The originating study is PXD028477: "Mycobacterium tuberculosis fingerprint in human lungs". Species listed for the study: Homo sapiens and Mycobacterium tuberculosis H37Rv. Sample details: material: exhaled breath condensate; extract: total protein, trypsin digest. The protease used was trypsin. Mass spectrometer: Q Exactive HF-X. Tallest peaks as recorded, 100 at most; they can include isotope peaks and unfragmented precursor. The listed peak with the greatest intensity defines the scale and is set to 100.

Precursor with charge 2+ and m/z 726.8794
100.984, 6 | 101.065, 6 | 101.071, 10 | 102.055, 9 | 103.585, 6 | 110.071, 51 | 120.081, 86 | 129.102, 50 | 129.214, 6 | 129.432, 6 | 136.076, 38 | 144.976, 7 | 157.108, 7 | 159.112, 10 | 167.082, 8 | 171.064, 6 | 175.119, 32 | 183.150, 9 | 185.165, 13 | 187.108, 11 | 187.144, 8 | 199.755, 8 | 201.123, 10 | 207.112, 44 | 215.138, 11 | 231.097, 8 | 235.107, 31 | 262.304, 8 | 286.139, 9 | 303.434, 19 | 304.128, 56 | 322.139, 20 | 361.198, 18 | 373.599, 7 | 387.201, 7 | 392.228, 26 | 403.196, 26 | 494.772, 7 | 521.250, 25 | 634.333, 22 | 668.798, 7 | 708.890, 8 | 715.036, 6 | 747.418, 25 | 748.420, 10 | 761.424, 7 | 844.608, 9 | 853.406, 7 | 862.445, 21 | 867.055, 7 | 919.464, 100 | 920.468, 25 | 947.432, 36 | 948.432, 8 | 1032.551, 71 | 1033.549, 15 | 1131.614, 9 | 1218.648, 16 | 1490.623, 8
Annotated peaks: 175.119 [y1 +R], 521.250 [y5], 634.333 [y6 +L], 747.418 [y7 +I], 862.445 [y8 +D], 919.464 [y9 +G], 1032.551 [y10 +L], 1131.614 [y11 +V], 1218.648 [y12 +S], 235.107 [b2 +SF], 322.139 [b3 +S], 157.108 [y1-H2O], 304.128 [b3-H2O], 403.196 [b4-H2O], 207.112 [a2], 159.112 [int SV-CO], 187.108 [int SV], 286.139 [int LGD], 120.081 [imm F], 748.420 [y7 13C], 920.468 [y9 13C], 1033.549 [y10 13C]
Hits:
1. SFSVLGDILGSAMR [99%]
Mods: none
Molecular formula: C63H105N17O20S
Calculated monoisotopic mass: 1451.7442 Da
Matched intensity: 59%
Cleavages seen: 9 of 13
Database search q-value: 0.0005
Protein: Alpha-2-macroglobulin (A2M, Q7SIH1)
Location: 984-997
Protein's organism: Bos taurus
Neutral mass: 1451.744 Da
Order not fixed by the main ion series: S1-F2, G10-M13